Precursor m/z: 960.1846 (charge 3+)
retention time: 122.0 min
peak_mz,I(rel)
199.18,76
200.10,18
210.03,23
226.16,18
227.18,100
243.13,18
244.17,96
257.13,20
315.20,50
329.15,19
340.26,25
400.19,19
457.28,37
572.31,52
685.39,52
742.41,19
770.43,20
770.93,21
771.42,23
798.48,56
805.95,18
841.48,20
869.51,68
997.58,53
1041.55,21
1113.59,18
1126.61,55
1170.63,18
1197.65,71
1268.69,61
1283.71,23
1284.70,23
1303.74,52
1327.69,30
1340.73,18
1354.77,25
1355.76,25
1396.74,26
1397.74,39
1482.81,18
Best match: ILLEGQSVKDSLAQGAAAEQAIIDAAAPK (firm, 99%)
Modified residues: none
Chemical formula: C125H212N34O43
Error: -4.4 ppm
Stretches of unproven order: E4-S11, P28-K29
Matched peaks: {"y2": 244.17, "y3": 315.20, "y5": 457.28, "y6": 572.31, "y7": 685.39, "y8": 798.48, "y9": 869.51, "y10": 997.58, "y11": 1126.61, "y12": 1197.65, "y13": 1268.69, "y15": 1396.74, "b2": 227.18, "b3": 340.26, "b11": 1170.63, "b12": 1283.71, "b13": 1354.77, "b14": 1482.81, "b15^2": 770.43, "b16^2": 805.95, "b17^2": 841.48, "y2-H2O": 226.16, "a2": 199.18, "AQ internal": 200.10, "LE internal": 243.13, "AQG internal": 257.13, "AEQ internal": 329.15, "AAEQ internal": 400.19, "b15^2 13C": 770.93, "b12 13C": 1284.70, "b13 13C": 1355.76, "y15 13C": 1397.74}

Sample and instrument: Digest: trypsin. Measured on Q Exactive.